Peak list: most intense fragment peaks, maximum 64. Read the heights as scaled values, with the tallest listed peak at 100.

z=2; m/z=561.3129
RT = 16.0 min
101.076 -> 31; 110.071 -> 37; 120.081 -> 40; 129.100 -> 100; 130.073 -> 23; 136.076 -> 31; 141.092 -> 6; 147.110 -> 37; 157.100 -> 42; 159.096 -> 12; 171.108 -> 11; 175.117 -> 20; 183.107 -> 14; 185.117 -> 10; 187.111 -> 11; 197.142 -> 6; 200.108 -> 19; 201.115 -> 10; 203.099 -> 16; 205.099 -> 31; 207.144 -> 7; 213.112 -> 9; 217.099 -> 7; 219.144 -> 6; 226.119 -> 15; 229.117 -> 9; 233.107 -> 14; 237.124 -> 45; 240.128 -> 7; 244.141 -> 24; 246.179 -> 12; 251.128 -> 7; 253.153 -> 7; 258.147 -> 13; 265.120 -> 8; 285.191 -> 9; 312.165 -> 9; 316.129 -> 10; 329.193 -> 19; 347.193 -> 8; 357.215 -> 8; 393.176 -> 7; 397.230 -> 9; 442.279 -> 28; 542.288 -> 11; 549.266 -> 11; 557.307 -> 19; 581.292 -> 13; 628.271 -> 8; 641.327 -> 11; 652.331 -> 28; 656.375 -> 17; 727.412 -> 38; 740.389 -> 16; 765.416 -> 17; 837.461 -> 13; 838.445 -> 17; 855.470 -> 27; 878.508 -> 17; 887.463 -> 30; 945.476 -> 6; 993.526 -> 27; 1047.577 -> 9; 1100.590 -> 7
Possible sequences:
- KDLLAYAAEK | 99%
Monoisotopic mass: 1120.6128 Da | Precursor mass error: -1.4 ppm | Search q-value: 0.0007 | Measured neutral mass: 1120.611 Da | Residues the ladder does not order: Y6-A7, A8-E9
Peak annotations:
Y immonium	136.076
y1+	147.110
b2-H2O+	226.119
y2-H2O+	258.147
y3+	347.193
b3+	357.215
y5+	581.292
y6+	652.331
y7+	765.416
y8+	878.508
y9+	993.526

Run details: Protease used: trypsin.